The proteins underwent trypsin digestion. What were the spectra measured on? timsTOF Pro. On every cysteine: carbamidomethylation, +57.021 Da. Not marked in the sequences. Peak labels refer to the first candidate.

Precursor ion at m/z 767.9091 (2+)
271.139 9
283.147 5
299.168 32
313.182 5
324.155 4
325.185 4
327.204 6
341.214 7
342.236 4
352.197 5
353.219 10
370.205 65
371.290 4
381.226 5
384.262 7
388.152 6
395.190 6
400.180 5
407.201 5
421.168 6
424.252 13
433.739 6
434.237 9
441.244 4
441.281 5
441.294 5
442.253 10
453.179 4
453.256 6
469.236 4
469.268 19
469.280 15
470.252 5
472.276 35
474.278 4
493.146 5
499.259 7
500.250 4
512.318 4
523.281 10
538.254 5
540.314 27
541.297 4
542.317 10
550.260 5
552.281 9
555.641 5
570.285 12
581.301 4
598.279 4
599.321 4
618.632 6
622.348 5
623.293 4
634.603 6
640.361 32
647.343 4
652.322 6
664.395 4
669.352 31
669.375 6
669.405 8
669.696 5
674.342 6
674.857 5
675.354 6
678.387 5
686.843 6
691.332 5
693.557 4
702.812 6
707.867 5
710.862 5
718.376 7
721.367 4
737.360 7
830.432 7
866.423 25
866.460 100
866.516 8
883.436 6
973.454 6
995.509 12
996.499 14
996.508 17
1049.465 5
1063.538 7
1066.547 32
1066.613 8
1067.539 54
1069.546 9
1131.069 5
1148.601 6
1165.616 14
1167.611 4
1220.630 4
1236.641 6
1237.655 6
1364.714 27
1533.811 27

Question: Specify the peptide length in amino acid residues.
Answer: 15 residues long.

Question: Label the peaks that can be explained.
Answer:
mz,ion
472.276,y4
640.361,y6 +PA
866.460,y8 +PE
433.739,y8++
995.509,y9 +E
1066.547,y10 +A
1165.616,y11 +V
1236.641,y12 +A
1364.714,y13 +Q
718.376,y14++ +A
299.168,b3 +VAQ
370.205,b4 +A
469.280,b5 +V
540.314,b6 +A
669.352,b7 +E
1063.538,b11
622.348,y6-H2O
1148.601,y11-NH3
674.342,y13-NH3++
352.197,b4-H2O
523.281,b6-NH3
652.322,b7-NH3
441.281,a5
512.318,a6
271.139,int. AQA
324.155,int. PEP
395.190,int. PEPA
1237.655,y12 13C

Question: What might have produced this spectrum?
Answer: VAQAVAEPEPAPVEK (confidence 0.99)

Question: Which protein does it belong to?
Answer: Nucleoside-diphosphate-sugar epimerase (CCNA_02942, A0A0H3CAD1), residues 337 to 351.

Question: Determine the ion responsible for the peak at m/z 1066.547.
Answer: The peak at m/z 1066.547 is the ion y10, which here means the last 10 residues (AEPEPAPVEK), charge 1+.